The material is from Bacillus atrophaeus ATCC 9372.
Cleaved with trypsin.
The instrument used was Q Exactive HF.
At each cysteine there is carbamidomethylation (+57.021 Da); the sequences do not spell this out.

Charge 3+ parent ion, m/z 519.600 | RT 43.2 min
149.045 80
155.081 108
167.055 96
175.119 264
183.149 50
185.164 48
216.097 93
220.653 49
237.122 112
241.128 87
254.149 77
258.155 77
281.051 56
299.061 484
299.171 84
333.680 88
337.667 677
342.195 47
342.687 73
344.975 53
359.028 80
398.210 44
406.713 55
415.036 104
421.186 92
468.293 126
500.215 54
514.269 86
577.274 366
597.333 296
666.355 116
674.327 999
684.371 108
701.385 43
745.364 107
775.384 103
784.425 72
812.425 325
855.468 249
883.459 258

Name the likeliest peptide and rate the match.
TRPIESQAPGVMDR (prob. 99%)

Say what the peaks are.
175.119 (y1), 421.186 (y3), 577.274 (y5), 674.327 (y6), 337.667 (y6++), 745.364 (y7), 258.155 (b2), 468.293 (b4), 597.333 (b5), 299.171 (b5++), 684.371 (b6), 342.687 (b6++), 812.425 (b7), 406.713 (b7++), 883.459 (b8), 241.128 (b2-NH3), 666.355 (b6-H2O), 333.680 (b6-H2O++), 784.425 (a7), 855.468 (a8), 155.081 (int PG), 216.097 (int SQ), 254.149 (int PGV), 500.215 (int PGVMD)

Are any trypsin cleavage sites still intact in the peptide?
No site was missed.